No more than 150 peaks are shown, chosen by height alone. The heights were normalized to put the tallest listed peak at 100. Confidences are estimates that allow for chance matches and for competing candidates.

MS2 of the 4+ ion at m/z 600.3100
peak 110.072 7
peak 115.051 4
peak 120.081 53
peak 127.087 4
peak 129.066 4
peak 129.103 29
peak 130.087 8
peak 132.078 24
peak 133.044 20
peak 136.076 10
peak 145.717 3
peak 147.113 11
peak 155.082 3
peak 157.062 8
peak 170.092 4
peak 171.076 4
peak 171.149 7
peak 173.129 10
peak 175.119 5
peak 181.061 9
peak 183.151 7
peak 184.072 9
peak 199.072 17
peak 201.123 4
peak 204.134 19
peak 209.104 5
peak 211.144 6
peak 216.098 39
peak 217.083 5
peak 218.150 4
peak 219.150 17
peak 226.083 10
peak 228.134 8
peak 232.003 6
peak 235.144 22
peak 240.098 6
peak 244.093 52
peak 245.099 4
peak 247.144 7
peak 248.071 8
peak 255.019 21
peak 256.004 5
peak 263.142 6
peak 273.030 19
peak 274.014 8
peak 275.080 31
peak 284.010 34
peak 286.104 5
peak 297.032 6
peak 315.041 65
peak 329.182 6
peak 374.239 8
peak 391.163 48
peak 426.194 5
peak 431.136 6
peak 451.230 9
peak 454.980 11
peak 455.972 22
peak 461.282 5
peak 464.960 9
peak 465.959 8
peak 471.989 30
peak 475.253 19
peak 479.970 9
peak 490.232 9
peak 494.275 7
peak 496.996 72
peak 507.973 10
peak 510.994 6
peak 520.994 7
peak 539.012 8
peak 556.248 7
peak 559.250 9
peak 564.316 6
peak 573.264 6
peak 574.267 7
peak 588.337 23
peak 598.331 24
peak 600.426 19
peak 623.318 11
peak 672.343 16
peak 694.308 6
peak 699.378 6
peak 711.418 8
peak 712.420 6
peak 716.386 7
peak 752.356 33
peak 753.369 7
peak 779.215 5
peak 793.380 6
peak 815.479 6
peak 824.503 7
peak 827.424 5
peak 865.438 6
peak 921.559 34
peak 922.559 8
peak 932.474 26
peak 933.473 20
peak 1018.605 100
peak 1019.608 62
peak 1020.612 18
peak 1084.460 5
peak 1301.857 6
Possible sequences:
- NEFVSLIN[+0.9840]C[+57.0215]SSQPPLISHGIGK, 60%
- NEFVSLINC[+57.0215]SSQ[+0.9840]PPLISHGIGK, 30%
- NEFVSLINC[+57.0215]SSQPPLISHGIGK picked at isotope +1, 5%
Observed mass: 2397.211 Da
What each peak is, taking the likeliest candidate: 1018.605: y10 | 1019.608: y10 isotope | 120.081: F immonium | 244.093: b2 | 391.163: b3 | 216.098: a2 | 921.559: y9 | 129.103: y1-H2O | 598.331: y6 | 133.044: C(cam) immonium | 204.134: y2 | 1020.612: y10 2nd isotope | 672.343: b6-H2O | 147.113: y1 | 226.083: b2-H2O | 559.250: b5-H2O | 490.232: b4 | 922.559: y9 isotope | 374.239: y4 | 130.087: y1-NH3 | 711.418: y7 | 228.134: GIG internal | 110.072: H immonium | 494.275: y5-NH3 | 824.503: y8 | 712.420: y7 isotope | 461.282: y9++ | 245.099: b2 isotope

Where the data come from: The origin of the sample is Homo sapiens. Sample conditions: strain: HEK293T; material: cells; method: Q Exactive, data-dependent MS/MS. Protein digestion was performed with trypsin. MS/MS fragmentation: HCD.